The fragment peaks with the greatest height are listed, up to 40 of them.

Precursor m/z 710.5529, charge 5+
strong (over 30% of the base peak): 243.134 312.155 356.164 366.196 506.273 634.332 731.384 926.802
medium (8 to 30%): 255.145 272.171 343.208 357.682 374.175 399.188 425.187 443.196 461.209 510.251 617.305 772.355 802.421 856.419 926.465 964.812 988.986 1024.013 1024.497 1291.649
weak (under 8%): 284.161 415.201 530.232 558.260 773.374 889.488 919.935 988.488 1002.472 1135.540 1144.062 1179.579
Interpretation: ELMSPVDPLGGLAHKDYYRDPATGYAPQYAPR
Posterior probability: 90%
Other contenders: none close
Chemical formula: C160H238N42O48S; Precursor mass error: +2.4 ppm; Intensity explained: 87%; Observed mass: 3547.728 Da; Order taken from the database: E1-L2, P8-L9, G10-K15, D16-D20, P21-Y25, P31-R32
Explained peaks:
731.384 → y6
312.155 → int PVD
366.196 → y6++
506.273 → y4
243.134 → b2
356.164 → b3-H2O
634.332 → y5
926.802 → y25+++ iso1
443.196 → b4-H2O
399.188 → int SPVD
343.208 → y3
926.465 → y25+++
461.209 → b4
856.419 → y23+++
357.682 → y6-NH3++
617.305 → y5-NH3
1291.649 → y12
272.171 → y2
964.812 → y26+++
374.175 → b3
802.421 → y7
772.355 → b7
255.145 → y2-NH3
773.374 → y14-NH3++
415.201 → int MSPV
1002.472 → y17++
284.161 → int SPV
558.260 → b5

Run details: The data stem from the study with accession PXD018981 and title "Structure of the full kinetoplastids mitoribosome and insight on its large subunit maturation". The study's record names Leishmania tarentolae and Trypanosoma cruzi cruzi. Proteolysis was carried out with trypsin. The experiment used Q Exactive as its mass spectrometer.